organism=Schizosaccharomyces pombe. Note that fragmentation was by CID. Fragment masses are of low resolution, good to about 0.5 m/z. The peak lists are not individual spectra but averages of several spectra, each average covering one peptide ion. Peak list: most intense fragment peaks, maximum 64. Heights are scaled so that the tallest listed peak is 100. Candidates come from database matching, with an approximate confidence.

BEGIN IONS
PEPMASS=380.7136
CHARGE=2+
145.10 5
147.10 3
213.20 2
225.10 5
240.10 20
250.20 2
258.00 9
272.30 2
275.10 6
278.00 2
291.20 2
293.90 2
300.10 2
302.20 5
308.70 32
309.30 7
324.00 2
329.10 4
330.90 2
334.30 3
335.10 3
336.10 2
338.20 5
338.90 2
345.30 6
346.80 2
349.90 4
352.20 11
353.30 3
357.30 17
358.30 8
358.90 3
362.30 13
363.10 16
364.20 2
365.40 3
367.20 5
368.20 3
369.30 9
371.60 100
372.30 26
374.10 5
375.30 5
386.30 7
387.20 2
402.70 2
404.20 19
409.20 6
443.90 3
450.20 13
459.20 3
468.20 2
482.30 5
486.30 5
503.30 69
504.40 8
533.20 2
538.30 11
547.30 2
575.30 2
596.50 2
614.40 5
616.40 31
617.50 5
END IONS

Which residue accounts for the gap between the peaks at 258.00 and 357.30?
The separation is 99.30, consistent with valine (V) at residue mass 99.07.

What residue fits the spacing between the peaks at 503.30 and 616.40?
The gap equals 113.10 and corresponds to leucine or isoleucine (L/I), which has a residue mass of 113.08.

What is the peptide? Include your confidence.
GSIVEQK (0.99)

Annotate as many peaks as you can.
371.60 parent-H2O 2+ | 503.30 y4 | 308.70 y5 2+ | 616.40 y5 | 240.10 b3-H2O | 404.20 y3 | 357.30 b4 | 352.20 y6 2+ | 258.00 b3 | 504.40 y4 M+1 | 275.10 y2 | 614.40 b6 | 145.10 b2 | 617.50 y5 M+1 | 147.10 y1 | 468.20 b5-H2O

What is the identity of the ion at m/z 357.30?
The identity of the m/z 357.30 peak is b4: the first 4 residues (GSIV), charge 1+.

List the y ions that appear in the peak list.
y1, y2, y3, y4, y5 and y6.

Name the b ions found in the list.
b2, b3, b4 and b6.

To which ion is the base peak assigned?
The identity of the m/z 371.60 peak is parent-H2O 2+: the whole peptide after loss of water.